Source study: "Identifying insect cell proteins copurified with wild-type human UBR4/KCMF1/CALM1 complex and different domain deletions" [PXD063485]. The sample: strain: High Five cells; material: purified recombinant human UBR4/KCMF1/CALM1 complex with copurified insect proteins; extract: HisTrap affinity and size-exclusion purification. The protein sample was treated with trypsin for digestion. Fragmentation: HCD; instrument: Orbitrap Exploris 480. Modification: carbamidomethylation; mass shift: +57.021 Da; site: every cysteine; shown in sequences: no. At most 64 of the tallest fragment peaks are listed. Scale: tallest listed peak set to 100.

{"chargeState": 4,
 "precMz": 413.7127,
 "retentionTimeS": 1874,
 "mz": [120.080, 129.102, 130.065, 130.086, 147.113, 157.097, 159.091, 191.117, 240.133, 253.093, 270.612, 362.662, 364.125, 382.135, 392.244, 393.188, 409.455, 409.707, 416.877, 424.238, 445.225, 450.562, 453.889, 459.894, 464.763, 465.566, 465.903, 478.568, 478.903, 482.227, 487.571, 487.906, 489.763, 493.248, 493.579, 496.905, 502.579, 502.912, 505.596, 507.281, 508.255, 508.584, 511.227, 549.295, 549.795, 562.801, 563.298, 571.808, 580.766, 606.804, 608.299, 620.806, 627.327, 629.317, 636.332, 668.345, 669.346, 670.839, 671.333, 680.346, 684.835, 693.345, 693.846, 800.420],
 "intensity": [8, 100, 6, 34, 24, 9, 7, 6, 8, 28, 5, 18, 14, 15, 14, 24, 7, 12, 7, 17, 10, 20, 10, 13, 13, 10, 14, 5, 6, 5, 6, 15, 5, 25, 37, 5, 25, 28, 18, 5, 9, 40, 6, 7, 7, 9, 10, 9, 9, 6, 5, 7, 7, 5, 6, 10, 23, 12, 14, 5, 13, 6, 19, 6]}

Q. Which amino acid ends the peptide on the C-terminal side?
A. Lysine, K.

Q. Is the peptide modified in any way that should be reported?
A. Modifications to report: none.

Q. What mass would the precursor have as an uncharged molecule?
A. Take the m/z, subtract 1.00728, multiply what remains by 4, and you get 1650.822 Da.

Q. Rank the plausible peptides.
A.
#1 HDEWRPAERVTQK (prob. 0.99)

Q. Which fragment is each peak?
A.
mz,ion
147.113,y1
464.763,y8^2+
424.238,y10^3+
505.596,y12^3+
253.093,b2
382.135,b3
362.662,b5^2+
511.227,b8^2+
393.188,b9^3+
459.894,b11^3+
502.579,b12^3+
129.102,y1-H2O
130.086,y1-NH3
364.125,b3-H2O
580.766,b9-NH3^2+
409.455,precursor-NH3^4+
159.091,imm(W)
409.707,precursor-NH3^4+ isotope
502.912,b12^3+ isotope

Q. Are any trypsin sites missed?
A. 1 missed: after R9.

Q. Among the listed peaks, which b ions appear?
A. b2, b3, b5, b8, b9, b11 and b12.

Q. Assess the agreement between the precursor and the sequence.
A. Against the calculated m/z of 413.7129, the error is -0.6 ppm.

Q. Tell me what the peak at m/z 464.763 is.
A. Identity of m/z 464.763: y8^2+ - the last 8 residues (PAERVTQK), charge 2+.